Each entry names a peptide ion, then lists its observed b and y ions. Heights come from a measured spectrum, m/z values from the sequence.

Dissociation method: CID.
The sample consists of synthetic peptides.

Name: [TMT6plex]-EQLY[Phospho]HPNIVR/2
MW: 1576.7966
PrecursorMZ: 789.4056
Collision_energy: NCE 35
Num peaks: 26
274.187 16 y2
359.213 45 b1
368.217 3 y6^2
387.271 15 y3
487.271 39 b2
489.731 5 y7^2
490.726 7 b5^2
501.314 14 y4
539.252 9 b6^2
546.273 10 y8^2
596.273 15 b7^2
598.367 100 y5
600.355 36 b3
610.303 13 y9^2
652.816 40 b8^2
702.350 24 b9^2
735.426 91 y6
843.385 44 b4
978.456 35 y7
980.444 76 b5
1077.497 6 b6
1091.540 35 y8
1191.540 15 b7
1219.598 9 y9
1304.624 26 b8
1403.692 47 b9

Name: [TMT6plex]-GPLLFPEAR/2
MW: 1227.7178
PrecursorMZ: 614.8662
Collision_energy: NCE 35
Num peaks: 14
175.119 3 y1
246.156 68 y2
287.192 12 b1
384.244 1 b2
472.251 11 y4
497.328 30 b3
619.320 2 y5
732.404 7 y6
757.481 65 b5
845.488 2 y7
854.534 1 b6
942.541 23 y8
983.576 100 b7
1054.613 11 b8

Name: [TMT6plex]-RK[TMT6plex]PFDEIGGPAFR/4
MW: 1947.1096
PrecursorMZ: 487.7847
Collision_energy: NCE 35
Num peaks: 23
175.119 1 y1
245.642 5 y4^2
322.187 1 y2
329.888 1 b4^3
368.231 100 b5^3
372.268 2 b2^2
393.224 3 y3
411.245 28 b6^3
448.940 9 b7^3
467.947 7 b8^3
519.305 3 b10^3
542.984 9 b11^3
547.299 4 y5
551.842 4 b5^2
592.007 1 b12^3
604.320 14 y6
616.364 5 b6^2
672.906 3 b7^2
701.416 2 b8^2
717.404 3 y7
729.927 5 b9^2
813.972 3 b11^2
846.447 13 y8

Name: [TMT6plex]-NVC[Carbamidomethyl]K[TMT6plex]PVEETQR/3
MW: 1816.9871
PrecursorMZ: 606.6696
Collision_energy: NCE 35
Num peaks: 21
175.119 8 y1
303.178 2 y2
344.213 14 b1
404.225 33 y3
429.719 1 y7^2
443.282 11 b2
480.789 77 b4^2
529.315 7 b5^2
533.268 27 y4
578.849 43 b6^2
643.371 83 b7^2
662.310 9 y5
688.364 27 y9^2
707.892 100 b8^2
737.898 29 y10^2
758.416 25 b9^2
761.379 3 y6
822.445 67 b10^2
858.432 34 y7
960.570 2 b4
1057.623 2 b5

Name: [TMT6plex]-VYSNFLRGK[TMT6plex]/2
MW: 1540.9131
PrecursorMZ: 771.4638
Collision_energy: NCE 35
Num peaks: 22
329.239 51 b1
376.276 10 y1
425.279 4 y5^2
433.297 38 y2
482.301 4 y6^2
492.302 27 b2
525.817 4 y7^2
555.319 18 b7^2
579.334 15 b3
583.830 5 b8^2
589.398 13 y3
607.348 13 y8^2
693.377 61 b4
702.482 13 y4
840.445 18 b5
849.551 11 y5
953.529 15 b6
963.594 16 y6
1050.626 41 y7
1109.630 26 b7
1166.652 7 b8
1213.689 100 y8

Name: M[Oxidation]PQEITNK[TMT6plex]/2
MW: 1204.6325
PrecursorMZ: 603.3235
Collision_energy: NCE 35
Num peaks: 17
245.095 5 b2
352.729 4 y4^2
373.154 11 b3
376.276 43 y1
417.250 3 y5^2
481.279 24 y6^2
490.319 55 y2
502.197 27 b4
529.806 19 y7^2
591.366 100 y3
615.281 24 b5
704.450 58 y4
716.328 13 b6
830.371 6 b7
833.493 47 y5
961.552 10 y6
1058.604 3 y7

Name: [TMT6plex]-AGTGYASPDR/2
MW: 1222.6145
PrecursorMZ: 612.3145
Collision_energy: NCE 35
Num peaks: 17
175.119 9 y1
273.138 8 y5^2
301.207 9 b1
358.229 6 b2
387.199 6 y3
459.276 9 b3
474.231 6 y4
516.298 9 b4
545.268 7 y5
679.361 19 b5
708.331 3 y6
750.398 31 b6
765.353 13 y7
837.430 64 b7
866.400 6 y8
923.422 26 y9
1049.510 100 b9

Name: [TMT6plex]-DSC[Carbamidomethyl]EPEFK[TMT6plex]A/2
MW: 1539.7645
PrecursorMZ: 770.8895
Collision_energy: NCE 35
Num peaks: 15
345.197 16 b1
432.229 6 b2
447.313 11 y2
592.260 14 b3
594.381 35 y3
721.302 77 b4
723.424 4 y4
726.366 65 b8^2
818.355 4 b5
820.477 100 y5
947.398 28 b6
949.519 10 y6
1094.466 12 b7
1109.550 8 y7
1196.582 27 y8

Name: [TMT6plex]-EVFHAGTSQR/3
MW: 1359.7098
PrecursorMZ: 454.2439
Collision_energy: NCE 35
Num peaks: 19
175.119 4 y1
303.178 2 y2
359.213 7 b1
371.708 100 b4^2
378.691 23 y7^2
390.210 7 y3
407.226 54 b5^2
435.737 20 b6^2
458.281 7 b2
486.261 4 b7^2
491.257 11 y4
501.759 4 y9^2
529.777 7 b8^2
548.279 88 y5
593.806 3 b9^2
605.350 95 b3
619.316 93 y6
742.409 4 b4
756.375 3 y7